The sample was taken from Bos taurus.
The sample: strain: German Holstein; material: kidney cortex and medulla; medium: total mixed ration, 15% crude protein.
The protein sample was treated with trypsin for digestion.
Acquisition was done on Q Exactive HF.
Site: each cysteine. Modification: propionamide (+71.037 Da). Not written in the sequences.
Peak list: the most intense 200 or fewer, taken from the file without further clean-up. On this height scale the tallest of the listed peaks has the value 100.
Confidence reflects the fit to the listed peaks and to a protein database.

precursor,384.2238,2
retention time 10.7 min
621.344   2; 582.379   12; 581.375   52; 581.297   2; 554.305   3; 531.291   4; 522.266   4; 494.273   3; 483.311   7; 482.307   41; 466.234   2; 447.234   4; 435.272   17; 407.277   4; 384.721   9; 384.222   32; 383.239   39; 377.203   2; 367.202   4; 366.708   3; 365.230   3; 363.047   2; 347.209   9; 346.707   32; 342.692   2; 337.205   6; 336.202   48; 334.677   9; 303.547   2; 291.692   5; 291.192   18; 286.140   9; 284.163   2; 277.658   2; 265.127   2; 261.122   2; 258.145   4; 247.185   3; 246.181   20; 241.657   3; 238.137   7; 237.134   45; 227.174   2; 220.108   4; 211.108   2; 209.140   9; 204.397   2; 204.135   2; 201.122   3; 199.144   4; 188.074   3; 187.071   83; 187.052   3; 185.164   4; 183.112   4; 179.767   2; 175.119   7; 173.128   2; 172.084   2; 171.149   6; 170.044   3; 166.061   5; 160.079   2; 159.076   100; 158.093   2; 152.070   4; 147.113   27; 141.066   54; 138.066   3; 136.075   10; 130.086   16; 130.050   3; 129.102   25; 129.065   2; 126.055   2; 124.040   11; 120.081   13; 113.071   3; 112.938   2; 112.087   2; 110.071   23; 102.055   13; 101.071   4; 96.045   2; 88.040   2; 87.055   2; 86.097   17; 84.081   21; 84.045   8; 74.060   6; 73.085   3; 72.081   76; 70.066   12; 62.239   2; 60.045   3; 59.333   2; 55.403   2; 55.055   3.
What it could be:
1. GEVVHVK - 0.55
Annotated peaks: 72.081 = imm V | 73.085 = imm V 13C | 84.045 = imm E-H2O | 84.081 = imm K-NH3 | 102.055 = imm E | 110.071 = imm H | 129.102 = y1-H2O | 130.086 = y1-NH3 | 147.113 = y1 | 159.076 = a2 | 160.079 = a2 13C | 171.149 = VV-CO internal | 187.071 = b2 | 188.074 = b2 13C | 199.144 = VV internal | 209.140 = VH-CO internal | 237.134 = VH internal | 238.137 = VH internal 13C | 241.657 = y4++ | 246.181 = y2 | 247.185 = y2 13C | 258.145 = a3 | 286.140 = b3 | 291.192 = y5++ | 291.692 = y5++ 13C | 336.202 = VVH internal | 337.205 = VVH internal 13C | 346.707 = y6-H2O++ | 347.209 = y6-H2O++ 13C | 365.230 = y3-H2O | 367.202 = b4-H2O | 384.222 = precursor++ | 384.721 = precursor++ 13C | 435.272 = VVHV internal | 482.307 = y4 | 483.311 = y4 13C | 494.273 = a5 | 522.266 = b5 | 581.375 = y5 | 582.379 = y5 13C